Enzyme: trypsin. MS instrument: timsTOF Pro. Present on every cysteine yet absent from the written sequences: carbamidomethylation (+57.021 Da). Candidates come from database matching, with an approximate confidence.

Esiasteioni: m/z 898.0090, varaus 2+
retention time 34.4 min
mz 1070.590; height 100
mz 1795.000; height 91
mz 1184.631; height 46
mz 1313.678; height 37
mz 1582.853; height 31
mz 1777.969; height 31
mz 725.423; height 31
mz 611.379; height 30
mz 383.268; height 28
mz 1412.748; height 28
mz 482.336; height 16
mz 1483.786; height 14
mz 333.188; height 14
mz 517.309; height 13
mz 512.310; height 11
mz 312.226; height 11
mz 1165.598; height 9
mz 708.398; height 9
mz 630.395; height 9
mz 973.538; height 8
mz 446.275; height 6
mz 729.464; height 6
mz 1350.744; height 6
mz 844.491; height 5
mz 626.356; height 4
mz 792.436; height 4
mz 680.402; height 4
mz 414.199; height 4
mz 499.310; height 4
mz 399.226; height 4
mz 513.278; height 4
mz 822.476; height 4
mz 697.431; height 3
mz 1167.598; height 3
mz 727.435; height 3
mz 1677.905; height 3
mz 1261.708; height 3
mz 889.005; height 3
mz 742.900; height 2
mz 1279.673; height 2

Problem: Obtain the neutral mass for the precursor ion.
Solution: In daltons, 1794.003, from (m/z − 1.00728) × 2.

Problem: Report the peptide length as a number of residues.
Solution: It has 17 residues.

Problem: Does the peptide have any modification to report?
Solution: No, none.

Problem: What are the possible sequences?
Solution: VIVAVENPEDVIAISAR
Confidence: secure, 99%

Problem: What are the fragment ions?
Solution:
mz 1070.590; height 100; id y10
mz 1795.000; height 91; id p
mz 1184.631; height 46; id y11
mz 1313.678; height 37; id y12
mz 1582.853; height 31; id y15
mz 1777.969; height 31; id n/a
mz 725.423; height 31; id b7
mz 611.379; height 30; id b6
mz 383.268; height 28; id b4
mz 1412.748; height 28; id y13
mz 482.336; height 16; id b5
mz 1483.786; height 14; id y14
mz 333.188; height 14; id y3
mz 517.309; height 13; id y5
mz 512.310; height 11; id n/a
mz 312.226; height 11; id b3
mz 1165.598; height 9; id n/a
mz 708.398; height 9; id b7-NH3
mz 630.395; height 9; id y6
mz 973.538; height 8; id y9
mz 446.275; height 6; id y4
mz 729.464; height 6; id y7
mz 1350.744; height 6; id n/a
mz 844.491; height 5; id y8
mz 626.356; height 4; id n/a
mz 792.436; height 4; id n/a
mz 680.402; height 4; id n/a
mz 414.199; height 4; id internal AVEN
mz 499.310; height 4; id n/a
mz 399.226; height 4; id internal VAVE
mz 513.278; height 4; id n/a
mz 822.476; height 4; id b8
mz 697.431; height 3; id a7
mz 1167.598; height 3; id y11-NH3
mz 727.435; height 3; id n/a
mz 1677.905; height 3; id y16-H2O
mz 1261.708; height 3; id n/a
mz 889.005; height 3; id p-H2O++
mz 742.900; height 2; id n/a
mz 1279.673; height 2; id n/a

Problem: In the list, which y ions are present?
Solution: y3, y4, y5, y6, y7, y8, y9, y10, y11, y12, y13, y14 and y15.

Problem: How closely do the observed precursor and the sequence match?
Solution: The error is +8.2 ppm, given a calculated m/z of 898.0016.

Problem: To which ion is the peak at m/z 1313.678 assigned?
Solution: m/z 1313.678: y12, the last 12 residues (ENPEDVIAISAR), charge 1+.

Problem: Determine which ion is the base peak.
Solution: m/z 1070.590 = y10; the last 10 residues (PEDVIAISAR), charge 1+.